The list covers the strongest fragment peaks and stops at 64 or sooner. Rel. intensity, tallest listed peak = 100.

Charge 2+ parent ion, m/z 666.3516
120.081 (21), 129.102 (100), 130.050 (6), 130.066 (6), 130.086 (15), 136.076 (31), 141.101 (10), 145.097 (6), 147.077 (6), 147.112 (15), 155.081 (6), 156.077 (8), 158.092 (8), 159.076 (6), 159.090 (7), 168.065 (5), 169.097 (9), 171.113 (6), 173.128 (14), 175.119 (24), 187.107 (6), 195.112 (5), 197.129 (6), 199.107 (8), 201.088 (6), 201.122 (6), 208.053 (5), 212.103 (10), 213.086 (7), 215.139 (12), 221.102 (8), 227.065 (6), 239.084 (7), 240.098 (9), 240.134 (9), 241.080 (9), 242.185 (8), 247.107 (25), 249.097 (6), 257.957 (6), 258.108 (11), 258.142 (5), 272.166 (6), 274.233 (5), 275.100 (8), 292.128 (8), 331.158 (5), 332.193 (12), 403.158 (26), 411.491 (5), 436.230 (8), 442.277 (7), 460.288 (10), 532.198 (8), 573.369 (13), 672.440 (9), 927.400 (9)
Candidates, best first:
#1 (pyro)-QYQEQVLKNAK, probability 50%
#2 (pyro)-QYQEQVIKNAK, probability 50%
Mass alone cannot separate the I and L versions.
Assignments, taking the likeliest candidate: y(1)-H2O at 129.102, immonium Y at 136.076, b(3) at 403.158, a(2) at 247.107, y(1)-NH3 at 130.086, y(1) at 147.112, y(5) at 573.369, y(3) at 332.193, y(4) at 460.288, y(6) at 672.440, b(4) at 532.198, b(2) at 275.100, y(4)-H2O at 442.277, y(2)-NH3 at 201.122

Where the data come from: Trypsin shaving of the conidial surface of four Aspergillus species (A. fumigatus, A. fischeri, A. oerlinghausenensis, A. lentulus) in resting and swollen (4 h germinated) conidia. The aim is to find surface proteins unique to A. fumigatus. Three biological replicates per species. Sample conditions: material: conidial surface peptides (trypsin shaving); medium: potato dextrose agar. Protease: trypsin. The spectra were recorded on Q Exactive HF.